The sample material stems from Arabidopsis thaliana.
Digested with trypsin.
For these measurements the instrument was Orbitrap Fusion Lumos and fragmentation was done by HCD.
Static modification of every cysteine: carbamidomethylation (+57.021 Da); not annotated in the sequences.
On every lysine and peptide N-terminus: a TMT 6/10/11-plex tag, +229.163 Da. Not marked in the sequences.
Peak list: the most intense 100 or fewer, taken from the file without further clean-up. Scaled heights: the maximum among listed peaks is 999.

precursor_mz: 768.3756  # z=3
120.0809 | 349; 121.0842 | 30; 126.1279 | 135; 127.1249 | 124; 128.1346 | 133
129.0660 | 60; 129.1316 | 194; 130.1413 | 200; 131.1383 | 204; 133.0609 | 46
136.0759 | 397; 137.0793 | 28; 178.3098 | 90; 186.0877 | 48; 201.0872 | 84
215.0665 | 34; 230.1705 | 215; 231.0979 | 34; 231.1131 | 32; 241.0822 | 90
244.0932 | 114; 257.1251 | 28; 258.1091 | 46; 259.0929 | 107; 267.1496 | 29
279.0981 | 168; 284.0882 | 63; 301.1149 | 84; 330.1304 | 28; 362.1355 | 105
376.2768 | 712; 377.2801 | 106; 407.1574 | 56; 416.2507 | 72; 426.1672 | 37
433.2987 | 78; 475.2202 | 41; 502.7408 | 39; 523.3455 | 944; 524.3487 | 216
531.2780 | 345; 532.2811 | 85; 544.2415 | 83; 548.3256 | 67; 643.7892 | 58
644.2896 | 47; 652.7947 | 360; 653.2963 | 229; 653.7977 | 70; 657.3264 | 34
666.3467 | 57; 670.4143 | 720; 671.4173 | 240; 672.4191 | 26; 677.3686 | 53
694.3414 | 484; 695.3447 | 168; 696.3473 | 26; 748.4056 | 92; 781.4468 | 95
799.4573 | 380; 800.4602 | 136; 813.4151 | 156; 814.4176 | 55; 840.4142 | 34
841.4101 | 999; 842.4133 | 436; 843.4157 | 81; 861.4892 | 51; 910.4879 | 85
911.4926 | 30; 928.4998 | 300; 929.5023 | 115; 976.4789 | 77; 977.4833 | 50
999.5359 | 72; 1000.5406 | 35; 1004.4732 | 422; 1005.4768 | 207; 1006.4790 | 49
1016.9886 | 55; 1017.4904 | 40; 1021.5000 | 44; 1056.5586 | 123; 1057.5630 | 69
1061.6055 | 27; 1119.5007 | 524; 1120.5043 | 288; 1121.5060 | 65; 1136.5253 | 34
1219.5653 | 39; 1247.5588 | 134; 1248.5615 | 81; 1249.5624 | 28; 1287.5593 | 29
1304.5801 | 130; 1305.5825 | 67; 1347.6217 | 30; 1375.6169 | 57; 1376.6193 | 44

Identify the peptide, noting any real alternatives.
WDYFYDQGAEEFFK
Certainty: 0.99

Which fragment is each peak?
mz,ion
120.08,immonium F
121.08,immonium F 13C
126.13,tag reporter
127.12,tag reporter
128.13,tag reporter
129.07,internal GA
129.13,tag reporter
130.14,tag reporter
131.14,tag reporter
136.08,immonium Y
137.08,immonium Y 13C
186.09,internal QG
201.09,internal AE
230.17,tag ion
231.10,internal EE-CO
241.08,internal EE-H2O
244.09,internal DQ
257.13,internal QGA
258.11,internal GAE
259.09,internal EE
279.10,internal DY
301.11,internal DQG
330.13,internal AEE
376.28,y1
377.28,y1 13C
407.16,internal YDQ
416.25,b1
426.17,internal DYF
523.35,y2
524.35,y2 13C
531.28,b2
532.28,b2 13C
666.35,a3
670.41,y3
671.42,y3 13C
672.42,y3 13C2
694.34,b3
695.34,b3 13C
696.35,b3 13C2
781.45,y4-H2O
799.46,y4
800.46,y4 13C
813.42,a4
814.42,a4 13C
841.41,b4
842.41,b4 13C
843.42,b4 13C2
910.49,y5-H2O
911.49,y5-H2O 13C
928.50,y5
929.50,y5 13C
976.48,a5
977.48,a5 13C
999.54,y6
1000.54,y6 13C
1004.47,b5
1005.48,b5 13C
1006.48,b5 13C2
1056.56,y7
1057.56,y7 13C
1119.50,b6
1120.50,b6 13C
1121.51,b6 13C2
1219.57,a7
1247.56,b7
1248.56,b7 13C
1249.56,b7 13C2
1287.56,b8-NH3
1304.58,b8
1305.58,b8 13C
1347.62,a9
1375.62,b9
1376.62,b9 13C

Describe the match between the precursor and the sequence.
From the calculated m/z, 768.3736, an error of +2.7 ppm follows.

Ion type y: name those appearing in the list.
y1, y2, y3, y4, y5, y6 and y7.

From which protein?
Allene oxide synthase, chloroplastic (CYP74A, Q96242), residues 73 to 86 (shared; other genes: 3).

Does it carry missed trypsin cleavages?
No missed cleavages.